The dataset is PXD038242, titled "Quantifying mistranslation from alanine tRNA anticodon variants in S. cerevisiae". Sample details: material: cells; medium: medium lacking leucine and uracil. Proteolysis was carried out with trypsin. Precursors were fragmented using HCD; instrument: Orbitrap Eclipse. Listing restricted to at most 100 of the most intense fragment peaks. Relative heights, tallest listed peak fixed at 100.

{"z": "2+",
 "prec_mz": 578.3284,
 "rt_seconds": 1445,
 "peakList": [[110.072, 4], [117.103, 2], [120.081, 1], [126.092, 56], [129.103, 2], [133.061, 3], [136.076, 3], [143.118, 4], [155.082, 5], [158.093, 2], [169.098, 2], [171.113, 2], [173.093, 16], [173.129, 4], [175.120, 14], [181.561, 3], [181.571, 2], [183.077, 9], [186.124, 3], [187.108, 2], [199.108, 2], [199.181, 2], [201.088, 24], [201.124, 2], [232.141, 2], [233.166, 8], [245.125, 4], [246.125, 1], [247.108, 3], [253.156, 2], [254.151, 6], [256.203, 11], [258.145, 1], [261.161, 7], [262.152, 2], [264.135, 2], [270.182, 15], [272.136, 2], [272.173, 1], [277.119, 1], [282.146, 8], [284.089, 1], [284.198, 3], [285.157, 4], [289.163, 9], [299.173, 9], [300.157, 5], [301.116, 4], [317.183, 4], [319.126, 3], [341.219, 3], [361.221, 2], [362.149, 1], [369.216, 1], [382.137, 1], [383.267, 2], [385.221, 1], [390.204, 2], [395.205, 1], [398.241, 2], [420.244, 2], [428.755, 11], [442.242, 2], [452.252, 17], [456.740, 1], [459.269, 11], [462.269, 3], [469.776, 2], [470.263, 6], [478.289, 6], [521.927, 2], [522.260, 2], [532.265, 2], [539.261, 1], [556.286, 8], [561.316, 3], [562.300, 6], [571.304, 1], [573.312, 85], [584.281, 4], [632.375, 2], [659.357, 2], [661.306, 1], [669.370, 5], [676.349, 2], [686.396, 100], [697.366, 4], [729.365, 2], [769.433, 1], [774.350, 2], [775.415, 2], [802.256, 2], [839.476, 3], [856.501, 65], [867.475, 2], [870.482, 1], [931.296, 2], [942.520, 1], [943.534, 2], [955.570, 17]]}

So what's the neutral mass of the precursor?
(m/z − 1.00728) × 2 = 1154.642 Da.

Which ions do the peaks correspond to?
immonium K(ac)-NH3: 126.09
immonium K(ac): 143.12
y1-NH3: 158.09
int AV: 171.11
a2: 173.09
y1: 175.12
b2-H2O: 183.08
b2: 201.09
int K[Acetyl]I-CO: 256.20
int VK[Acetyl]: 270.18
y2-NH3: 272.14
b3-H2O: 282.15
int K[Acetyl]I: 284.20
int NK[Acetyl]: 285.16
y2: 289.16
b3: 300.16
int AVK[Acetyl]: 341.22
int VK[Acetyl]I: 383.27
int K[Acetyl]IN: 398.24
y6-NH3++: 420.24
y6++: 428.76
y3-NH3: 442.24
b4-H2O: 452.25
y3: 459.27
y7-NH3++: 469.78
b4: 470.26
y7++: 478.29
y4-NH3: 556.29
y4: 573.31
y5-NH3: 669.37
y5: 686.40
y6-NH3: 839.48
y6: 856.50
y7: 955.57

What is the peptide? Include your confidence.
{"EAVK[Acetyl]INK[Acetyl]NR": 0.90}

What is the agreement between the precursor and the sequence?
Taking 578.3277 as the calculated m/z, the error equals +1.3 ppm.